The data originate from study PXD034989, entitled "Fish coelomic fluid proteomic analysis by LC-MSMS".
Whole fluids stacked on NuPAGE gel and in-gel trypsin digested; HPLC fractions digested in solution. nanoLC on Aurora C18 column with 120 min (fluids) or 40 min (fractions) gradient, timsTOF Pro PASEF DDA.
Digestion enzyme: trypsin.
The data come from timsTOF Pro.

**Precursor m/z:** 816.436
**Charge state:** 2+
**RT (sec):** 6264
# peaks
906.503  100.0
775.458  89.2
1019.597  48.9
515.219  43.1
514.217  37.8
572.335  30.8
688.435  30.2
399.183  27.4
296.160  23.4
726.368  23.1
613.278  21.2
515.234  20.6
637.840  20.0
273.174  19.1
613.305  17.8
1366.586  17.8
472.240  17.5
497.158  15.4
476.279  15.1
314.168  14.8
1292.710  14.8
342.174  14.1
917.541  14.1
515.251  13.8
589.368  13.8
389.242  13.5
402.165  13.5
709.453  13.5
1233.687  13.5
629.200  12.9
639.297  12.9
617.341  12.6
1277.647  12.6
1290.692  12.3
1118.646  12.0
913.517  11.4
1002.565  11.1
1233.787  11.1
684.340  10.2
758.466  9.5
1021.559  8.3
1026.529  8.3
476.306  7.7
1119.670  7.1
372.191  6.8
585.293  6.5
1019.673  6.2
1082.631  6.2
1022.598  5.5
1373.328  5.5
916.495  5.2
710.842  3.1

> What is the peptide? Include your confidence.
(+42.01)-AEVGDVLMSVLSTIR
Certainty: high, 99%

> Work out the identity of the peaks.
mz,ion
314.168,a3+
389.242,y3+
399.183,b4+
476.279,y4+
514.217,b5+
572.335,y5-NH3+
589.368,y5+
613.278,b6+
617.341,y11++
688.435,y6+
726.368,b7+
775.458,y7+
906.503,y8+
1002.565,y9-NH3+
1019.597,y9+
1118.646,y10+
1233.687,y11+
1290.692,y12+

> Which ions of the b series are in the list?
b4, b5, b6 and b7.

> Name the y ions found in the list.
y3, y4, y5, y6, y7, y8, y9, y10, y11 and y12.

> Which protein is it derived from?
Ubiquitin carboxyl-terminal hydrolase (usp5, A0A8D0AKQ6, Sander lucioperca), residues 2 to 16.